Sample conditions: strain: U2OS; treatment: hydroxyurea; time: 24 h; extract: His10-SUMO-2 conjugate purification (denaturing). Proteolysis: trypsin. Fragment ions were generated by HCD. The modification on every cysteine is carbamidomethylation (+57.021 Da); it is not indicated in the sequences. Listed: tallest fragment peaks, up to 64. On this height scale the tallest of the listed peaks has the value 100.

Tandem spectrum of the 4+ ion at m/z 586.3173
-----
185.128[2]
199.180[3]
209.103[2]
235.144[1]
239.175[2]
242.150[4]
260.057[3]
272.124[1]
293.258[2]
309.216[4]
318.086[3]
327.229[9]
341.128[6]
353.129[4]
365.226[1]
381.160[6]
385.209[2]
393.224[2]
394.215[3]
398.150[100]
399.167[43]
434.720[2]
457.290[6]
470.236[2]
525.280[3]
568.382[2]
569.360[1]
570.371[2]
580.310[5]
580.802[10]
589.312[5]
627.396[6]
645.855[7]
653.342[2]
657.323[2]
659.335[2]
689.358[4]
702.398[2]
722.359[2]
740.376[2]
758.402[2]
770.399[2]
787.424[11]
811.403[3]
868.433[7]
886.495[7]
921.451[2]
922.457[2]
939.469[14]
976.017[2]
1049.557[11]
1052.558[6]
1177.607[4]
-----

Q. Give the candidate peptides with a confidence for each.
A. AIAHPYSQALIQYVCGLGPRK (almost certain, 99%)

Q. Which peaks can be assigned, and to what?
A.
b2: 185.128
b4: 393.224
y7²⁺: 394.215
b8²⁺: 434.720
y4: 457.290
b9²⁺: 470.236
y9²⁺: 525.280
y5: 570.371
y10-NH3²⁺: 580.802
y10²⁺: 589.312
y6: 627.396
y11²⁺: 645.855
b6: 653.342
y12²⁺: 702.398
b7-H2O: 722.359
b7: 740.376
y7-NH3: 770.399
y7: 787.424
b8: 868.433
y8: 886.495
b9-H2O: 921.451
b9-H2O isotope: 922.457
b9: 939.469
y9: 1049.557
b10: 1052.558
y10: 1177.607

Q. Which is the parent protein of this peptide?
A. Transcription elongation factor SPT6 (SUPT6H, Q7KZ85), residues 976 to 996.

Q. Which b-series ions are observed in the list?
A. b2, b4, b6, b7, b8, b9 and b10.

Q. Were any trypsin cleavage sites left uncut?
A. 1 altogether: after R20.